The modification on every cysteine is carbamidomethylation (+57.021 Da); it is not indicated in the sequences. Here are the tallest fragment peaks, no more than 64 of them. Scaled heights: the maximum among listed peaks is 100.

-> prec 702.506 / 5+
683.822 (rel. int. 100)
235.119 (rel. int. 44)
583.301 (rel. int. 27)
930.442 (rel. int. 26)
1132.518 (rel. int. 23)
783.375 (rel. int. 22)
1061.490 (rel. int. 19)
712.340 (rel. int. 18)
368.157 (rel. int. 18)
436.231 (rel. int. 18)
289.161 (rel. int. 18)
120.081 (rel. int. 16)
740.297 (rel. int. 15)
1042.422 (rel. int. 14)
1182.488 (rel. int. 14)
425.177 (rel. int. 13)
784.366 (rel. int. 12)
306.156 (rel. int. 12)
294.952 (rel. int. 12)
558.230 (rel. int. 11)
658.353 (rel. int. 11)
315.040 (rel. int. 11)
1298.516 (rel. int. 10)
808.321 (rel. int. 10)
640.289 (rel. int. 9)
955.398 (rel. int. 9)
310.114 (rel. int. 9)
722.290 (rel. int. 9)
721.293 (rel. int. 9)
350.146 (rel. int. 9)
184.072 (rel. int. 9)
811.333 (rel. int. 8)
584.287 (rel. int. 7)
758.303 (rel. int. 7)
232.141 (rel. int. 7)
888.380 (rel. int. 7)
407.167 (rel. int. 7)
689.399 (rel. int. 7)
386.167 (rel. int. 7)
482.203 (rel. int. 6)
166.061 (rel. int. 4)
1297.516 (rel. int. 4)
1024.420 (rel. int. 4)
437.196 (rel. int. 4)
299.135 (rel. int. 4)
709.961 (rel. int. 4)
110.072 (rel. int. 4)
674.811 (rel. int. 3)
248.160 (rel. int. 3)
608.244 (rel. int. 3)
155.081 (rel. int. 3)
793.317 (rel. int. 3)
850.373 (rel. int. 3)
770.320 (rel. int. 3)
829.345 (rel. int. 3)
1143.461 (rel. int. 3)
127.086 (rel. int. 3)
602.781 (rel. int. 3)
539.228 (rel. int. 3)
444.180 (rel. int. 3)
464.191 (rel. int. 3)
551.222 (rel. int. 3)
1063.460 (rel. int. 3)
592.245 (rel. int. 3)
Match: GSGPSGGSGGGANGTSFSYTFHGDPHAMFAEFFGGR
How sure: strong, 90%
Lower-ranked matches: none
Modified residues: none | Theoretical neutral mass: 3507.4963 Da | Cleavages seen: 14 of 35 | Source protein: DnaJ homolog subfamily B member 1 (DNAJB1, P25685) | Location: 74-109
Peak labels:
683.822 (rel. int. 100) y(12)^2
235.119 (rel. int. 44) internal-PH
583.301 (rel. int. 27) y(5)
930.442 (rel. int. 26) y(8)
1132.518 (rel. int. 23) y(10)
783.375 (rel. int. 22) y(7)
1061.490 (rel. int. 19) y(9)
712.340 (rel. int. 18) y(6)
368.157 (rel. int. 18) b(5)-H2O
436.231 (rel. int. 18) y(4)
289.161 (rel. int. 18) y(3)
120.081 (rel. int. 16) F immonium
740.297 (rel. int. 15) b(11)-H2O
1042.422 (rel. int. 14) ?
1182.488 (rel. int. 14) ?
425.177 (rel. int. 13) b(6)-H2O
784.366 (rel. int. 12) ?
306.156 (rel. int. 12) internal-PHA
294.952 (rel. int. 12) ?
558.230 (rel. int. 11) ?
658.353 (rel. int. 11) ?
315.040 (rel. int. 11) ?
1298.516 (rel. int. 10) ?
808.321 (rel. int. 10) ?
640.289 (rel. int. 9) ?
955.398 (rel. int. 9) ?
310.114 (rel. int. 9) internal-HGD
722.290 (rel. int. 9) ?
721.293 (rel. int. 9) ?
350.146 (rel. int. 9) internal-DPH
184.072 (rel. int. 9) b(3)-H2O
811.333 (rel. int. 8) b(12)-H2O
584.287 (rel. int. 7) ?
758.303 (rel. int. 7) b(11)
232.141 (rel. int. 7) y(2)
888.380 (rel. int. 7) ?
407.167 (rel. int. 7) internal-HGDP
689.399 (rel. int. 7) ?
386.167 (rel. int. 7) b(5)
482.203 (rel. int. 6) b(7)-H2O
166.061 (rel. int. 4) ?
1297.516 (rel. int. 4) ?
1024.420 (rel. int. 4) ?
437.196 (rel. int. 4) internal-PHAM
299.135 (rel. int. 4) b(4)
709.961 (rel. int. 4) ?
110.072 (rel. int. 4) H immonium
674.811 (rel. int. 3) y(12)-H2O^2
248.160 (rel. int. 3) ?
608.244 (rel. int. 3) ?
155.081 (rel. int. 3) internal-GP
793.317 (rel. int. 3) ?
850.373 (rel. int. 3) ?
770.320 (rel. int. 3) ?
829.345 (rel. int. 3) b(12)
1143.461 (rel. int. 3) ?
127.086 (rel. int. 3) internal-GP-CO
602.781 (rel. int. 3) ?
539.228 (rel. int. 3) ?
444.180 (rel. int. 3) ?
464.191 (rel. int. 3) ?
551.222 (rel. int. 3) ?
1063.460 (rel. int. 3) ?
592.245 (rel. int. 3) ?

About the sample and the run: The sample under study is from Homo sapiens. The sample was digested using trypsin. Fragmentation method: HCD.